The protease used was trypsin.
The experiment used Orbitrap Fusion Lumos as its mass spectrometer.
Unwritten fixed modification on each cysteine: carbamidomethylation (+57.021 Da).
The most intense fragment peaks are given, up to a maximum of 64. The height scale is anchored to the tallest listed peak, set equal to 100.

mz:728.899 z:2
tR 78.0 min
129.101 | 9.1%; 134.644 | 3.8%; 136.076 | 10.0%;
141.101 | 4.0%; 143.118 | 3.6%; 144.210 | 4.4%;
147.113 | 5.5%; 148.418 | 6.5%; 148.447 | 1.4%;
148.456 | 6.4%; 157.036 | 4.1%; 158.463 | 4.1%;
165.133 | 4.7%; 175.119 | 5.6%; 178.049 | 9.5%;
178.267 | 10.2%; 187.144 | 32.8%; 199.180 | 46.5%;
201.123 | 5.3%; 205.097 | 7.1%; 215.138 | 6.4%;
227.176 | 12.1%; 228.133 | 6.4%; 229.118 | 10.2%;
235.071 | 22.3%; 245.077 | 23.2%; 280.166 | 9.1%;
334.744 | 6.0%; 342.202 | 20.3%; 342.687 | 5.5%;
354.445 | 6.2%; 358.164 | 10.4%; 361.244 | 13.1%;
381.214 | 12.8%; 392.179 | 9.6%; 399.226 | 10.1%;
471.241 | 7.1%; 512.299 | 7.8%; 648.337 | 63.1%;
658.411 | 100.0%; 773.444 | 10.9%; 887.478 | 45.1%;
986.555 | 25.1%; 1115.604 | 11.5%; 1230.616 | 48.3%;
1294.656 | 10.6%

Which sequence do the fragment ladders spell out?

Precursor: m/z 728.899; charge: 2+; neutral mass: 1455.783 Da.

We read the y series from the C-terminus, starting from water plus a proton (19.018):
y1 147.113: +128.095 = K
y3 361.244: +214.131 = a gap consistent with L/I + T
y ion 658.411: +297.167 = a gap of unknown composition
y ion 773.444: +115.033 = D
y ion 887.478: +114.034 = N
y ion 986.555: +99.077 = V
y ion 1115.604: +129.049 = E
y ion 1230.616: +115.012 = D
From the last y ion to the whole peptide (MH+): 226.17 = possibly L/I + L/I

b-ion ladder, read starting at the N-terminus, from a single proton (1.007):
b2 227.176: +226.169 = possibly L/I + L/I
b3 342.202: +115.026 = D
b4 471.241: +129.039 = E

Result: (226.169 Da)DEVND(297.167 Da)(214.131 Da)K, incomplete where a mass is shown.

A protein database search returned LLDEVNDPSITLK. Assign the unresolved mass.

226.169 = LL (calculated 226.168)
297.167 = PSI (calculated 297.169)
214.131 = TL (calculated 214.132)
The whole peptide comes to 1455.782 Da, against 1455.783 measured.

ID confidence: 99%
Ions assigned: {"129.101": "y1-H2O", "147.113": "y1", "187.144": "int IT-CO", "199.180": "a2", "201.123": "int SI", "215.138": "int IT", "227.176": "b2", "229.118": "int LD", "245.077": "int DE", "342.202": "b3", "361.244": "y3", "399.226": "int PSIT", "471.241": "b4", "658.411": "y6", "773.444": "y7", "887.478": "y8", "986.555": "y9", "1115.604": "y10", "1230.616": "y11"}